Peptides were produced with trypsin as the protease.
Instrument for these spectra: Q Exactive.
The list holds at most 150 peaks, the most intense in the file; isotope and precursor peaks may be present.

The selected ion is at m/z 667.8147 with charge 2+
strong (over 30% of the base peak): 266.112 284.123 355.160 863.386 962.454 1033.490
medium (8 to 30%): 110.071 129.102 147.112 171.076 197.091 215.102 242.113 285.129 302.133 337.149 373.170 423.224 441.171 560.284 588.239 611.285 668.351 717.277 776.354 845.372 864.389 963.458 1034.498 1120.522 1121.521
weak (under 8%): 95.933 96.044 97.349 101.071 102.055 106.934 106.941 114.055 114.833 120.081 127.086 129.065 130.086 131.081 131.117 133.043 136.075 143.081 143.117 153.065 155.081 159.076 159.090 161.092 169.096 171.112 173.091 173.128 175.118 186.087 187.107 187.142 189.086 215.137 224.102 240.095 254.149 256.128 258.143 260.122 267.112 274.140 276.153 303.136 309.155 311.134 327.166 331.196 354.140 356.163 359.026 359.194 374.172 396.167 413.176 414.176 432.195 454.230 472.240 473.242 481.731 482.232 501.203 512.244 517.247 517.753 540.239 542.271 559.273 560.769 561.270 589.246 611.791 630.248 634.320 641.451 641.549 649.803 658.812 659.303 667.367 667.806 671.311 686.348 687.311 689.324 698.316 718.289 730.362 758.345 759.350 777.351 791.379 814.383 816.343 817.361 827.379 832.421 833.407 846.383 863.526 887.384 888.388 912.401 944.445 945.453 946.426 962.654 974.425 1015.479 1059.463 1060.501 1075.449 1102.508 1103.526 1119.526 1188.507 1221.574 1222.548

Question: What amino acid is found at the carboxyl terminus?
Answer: K = lysine.

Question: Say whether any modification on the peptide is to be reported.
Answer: Yes, the peptide has acetylation on the N-terminus.

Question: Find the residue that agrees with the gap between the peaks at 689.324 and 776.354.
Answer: The gap is 87.030, which matches serine (S), residue mass 87.032.

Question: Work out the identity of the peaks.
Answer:
147.112,y1 +K
276.153,y2 +E
423.224,y3 +F
560.284,y4 +H
689.324,y5 +E
776.354,y6 +S
863.386,y7 +S
432.195,y7^2
962.454,y8 +V
481.731,y8^2
1033.490,y9 +A
517.247,y9^2
1120.522,y10 +S
560.769,y10^2
1221.574,y11 +T
611.285,y11^2
114.055,b1 +[Acetyl]-A
215.102,b2 +T
302.133,b3 +S
373.170,b4 +A
472.240,b5 +V
559.273,b6 +S
912.401,b9 +SEH
1059.463,b10 +F
1188.507,b11 +E
129.102,y1-H2O
130.086,y1-NH3
258.143,y2-H2O
542.271,y4-H2O
671.311,y5-H2O
758.345,y6-H2O
845.372,y7-H2O
944.445,y8-H2O
1015.479,y9-H2O
1102.508,y10-H2O
197.091,b2-H2O
284.123,b3-H2O
355.160,b4-H2O
454.230,b5-H2O
187.107,a2
274.140,a3
658.812,prec-H2O^2
659.303,prec-NH3^2
131.081,int SA-CO
143.117,int AV-CO
159.076,int SA
161.092,int TS-CO
171.076,int TS-H2O
171.112,int AV
189.086,int TS
242.113,int TSA-H2O
260.122,int TSA
354.140,int SEH
359.194,int TSAV
396.167,int EHF-H2O
414.176,int EHF
441.171,int SSEH
102.055,imm. E
110.071,imm. H
120.081,imm. F
285.129,b3-H2O 13C
303.136,b3 13C
356.163,b4-H2O 13C
374.172,b4 13C
473.242,b5 13C
482.232,y8^2 13C
517.753,y9^2 13C
561.270,y10^2 13C
611.791,y11^2 13C
759.350,y6-H2O 13C
777.351,y6 13C
864.389,y7 13C
945.453,y8-H2O 13C
963.458,y8 13C
1034.498,y9 13C
1121.521,y10 13C

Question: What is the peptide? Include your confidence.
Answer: [Acetyl]-ATSAVSSEHFEK (0.99)

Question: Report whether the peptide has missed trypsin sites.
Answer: Zero missed sites.

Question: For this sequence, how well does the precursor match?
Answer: Calculation gives m/z 667.8148, hence an error of -0.1 ppm.

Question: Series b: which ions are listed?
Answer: b1, b2, b3, b4, b5, b6, b9, b10 and b11.

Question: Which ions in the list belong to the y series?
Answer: y1, y2, y3, y4, y5, y6, y7, y8, y9, y10 and y11.